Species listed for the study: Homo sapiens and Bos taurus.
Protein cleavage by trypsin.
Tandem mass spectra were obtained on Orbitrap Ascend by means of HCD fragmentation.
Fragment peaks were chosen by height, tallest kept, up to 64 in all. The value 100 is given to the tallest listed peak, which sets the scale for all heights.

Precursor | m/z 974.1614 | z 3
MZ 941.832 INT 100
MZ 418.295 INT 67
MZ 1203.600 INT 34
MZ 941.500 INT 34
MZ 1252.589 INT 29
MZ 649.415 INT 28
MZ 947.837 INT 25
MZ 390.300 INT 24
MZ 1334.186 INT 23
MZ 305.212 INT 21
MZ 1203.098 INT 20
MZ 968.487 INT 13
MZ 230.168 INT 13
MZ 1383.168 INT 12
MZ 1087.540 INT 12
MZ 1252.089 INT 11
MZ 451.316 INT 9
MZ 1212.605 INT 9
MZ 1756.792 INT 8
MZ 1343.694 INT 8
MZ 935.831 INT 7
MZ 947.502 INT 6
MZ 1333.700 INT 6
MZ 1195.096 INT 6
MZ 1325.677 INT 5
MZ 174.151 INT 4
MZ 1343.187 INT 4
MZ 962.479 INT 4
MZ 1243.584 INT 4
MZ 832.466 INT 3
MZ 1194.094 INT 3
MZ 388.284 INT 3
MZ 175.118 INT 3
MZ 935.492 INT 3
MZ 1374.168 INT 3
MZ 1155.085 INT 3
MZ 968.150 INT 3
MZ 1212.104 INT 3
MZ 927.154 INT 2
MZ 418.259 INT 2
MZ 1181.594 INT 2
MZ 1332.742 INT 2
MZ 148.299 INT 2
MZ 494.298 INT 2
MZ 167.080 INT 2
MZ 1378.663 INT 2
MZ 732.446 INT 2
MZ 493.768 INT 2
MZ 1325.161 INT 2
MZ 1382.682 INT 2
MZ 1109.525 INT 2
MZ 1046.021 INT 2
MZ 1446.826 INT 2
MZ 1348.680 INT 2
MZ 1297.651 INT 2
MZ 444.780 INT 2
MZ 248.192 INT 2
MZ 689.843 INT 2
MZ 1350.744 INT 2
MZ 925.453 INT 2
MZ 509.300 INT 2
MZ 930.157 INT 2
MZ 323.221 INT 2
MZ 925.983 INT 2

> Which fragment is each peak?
{"451.32": "y1 +K[TMTpro]", "649.42": "y3 +PT", "493.77": "y5 2+ +RT[Phospho]", "1109.53": "y16 2+", "1252.09": "y19 2+ +PST", "418.30": "b1 +[TMTpro]-I", "832.47": "b5", "1046.02": "b16 2+", "732.45": "y4-H3PO4", "444.78": "y5-H3PO4 2+", "509.30": "y6-H3PO4 2+", "1325.68": "y8-H2O", "1332.74": "y9-H3PO4", "1203.10": "y19-H3PO4 2+", "1243.58": "y19-NH3 2+", "1087.54": "b17-H3PO4 2+", "390.30": "a1", "941.50": "precursor-H3PO4 3+", "968.15": "precursor-H2O 3+", "968.49": "precursor-NH3 3+", "305.21": "cleaved tag", "941.83": "precursor-H3PO4 3+ iso1", "1203.60": "y19-H3PO4 2+ iso1", "1252.59": "y19 2+ iso1"}

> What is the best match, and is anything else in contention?
[TMTpro]-IPSTENSSQEISVEERT[Phospho]PTK[TMTpro] 98%

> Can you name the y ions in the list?
y1, y3, y5, y16 and y19.